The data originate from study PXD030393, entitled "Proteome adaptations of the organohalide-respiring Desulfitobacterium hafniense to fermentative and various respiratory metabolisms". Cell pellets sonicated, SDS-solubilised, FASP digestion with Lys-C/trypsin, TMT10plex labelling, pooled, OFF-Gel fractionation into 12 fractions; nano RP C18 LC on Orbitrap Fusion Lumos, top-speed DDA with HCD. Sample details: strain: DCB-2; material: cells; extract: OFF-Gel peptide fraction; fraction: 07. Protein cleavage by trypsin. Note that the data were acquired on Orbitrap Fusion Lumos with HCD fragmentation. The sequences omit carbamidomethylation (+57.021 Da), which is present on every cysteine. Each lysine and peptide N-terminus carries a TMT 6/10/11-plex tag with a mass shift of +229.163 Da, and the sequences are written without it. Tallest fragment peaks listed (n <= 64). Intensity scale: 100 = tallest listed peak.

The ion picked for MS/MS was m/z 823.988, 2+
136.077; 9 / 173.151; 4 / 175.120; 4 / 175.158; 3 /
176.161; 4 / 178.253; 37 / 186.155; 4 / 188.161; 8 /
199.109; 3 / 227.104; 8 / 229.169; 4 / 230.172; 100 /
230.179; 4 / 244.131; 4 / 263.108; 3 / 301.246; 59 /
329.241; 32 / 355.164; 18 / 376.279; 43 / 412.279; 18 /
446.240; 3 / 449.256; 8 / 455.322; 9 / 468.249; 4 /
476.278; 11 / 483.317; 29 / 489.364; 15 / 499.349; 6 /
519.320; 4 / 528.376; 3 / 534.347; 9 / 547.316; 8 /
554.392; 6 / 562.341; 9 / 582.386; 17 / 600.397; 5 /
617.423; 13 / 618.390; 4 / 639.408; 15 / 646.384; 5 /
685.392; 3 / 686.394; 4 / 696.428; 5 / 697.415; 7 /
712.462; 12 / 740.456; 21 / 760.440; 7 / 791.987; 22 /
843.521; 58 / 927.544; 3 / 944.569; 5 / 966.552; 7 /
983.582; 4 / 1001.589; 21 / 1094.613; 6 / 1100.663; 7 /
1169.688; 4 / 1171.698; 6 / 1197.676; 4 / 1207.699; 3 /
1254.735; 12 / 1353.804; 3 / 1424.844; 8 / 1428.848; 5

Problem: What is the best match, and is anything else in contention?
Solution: VM[Oxidation]AVGTPEQIK
Confidence: near certain
Could also be: -

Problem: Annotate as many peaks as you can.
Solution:
ion	m/z
tag ion	230.172
a(1)	301.246
b(1)	329.241
PEQ internal	355.164
y(1)	376.279
b(2)-CH4SO	412.279
PEQI internal	468.249
b(2)	476.278
b(3)-CH4SO	483.317
y(2)	489.364
a(3)	519.320
b(3)	547.316
b(4)-CH4SO	582.386
y(3)-NH3	600.397
y(3)	617.423
a(4)	618.390
b(5)-CH4SO	639.408
b(4)	646.384
b(5)-H2O	685.392
b(6)-CH4SO	740.456
p-CH4SO(2+)	791.987
y(5)	843.521
y(6)-NH3	927.544
y(6)	944.569
b(8)-CH4SO	966.552
y(7)-H2O	983.582
y(7)	1001.589
b(9)-CH4SO	1094.613
y(8)	1100.663
y(9)	1171.698
b(10)-CH4SO	1207.699
y(10)-CH4SO	1254.735

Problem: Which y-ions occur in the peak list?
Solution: y1, y2, y3, y5, y6, y7, y8 and y9.

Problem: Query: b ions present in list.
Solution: b1, b2, b3 and b4.

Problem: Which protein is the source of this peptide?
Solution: UvrABC system protein A (Dhaf_2265, B8FST5), residues 799 to 809.

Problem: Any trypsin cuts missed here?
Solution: Zero.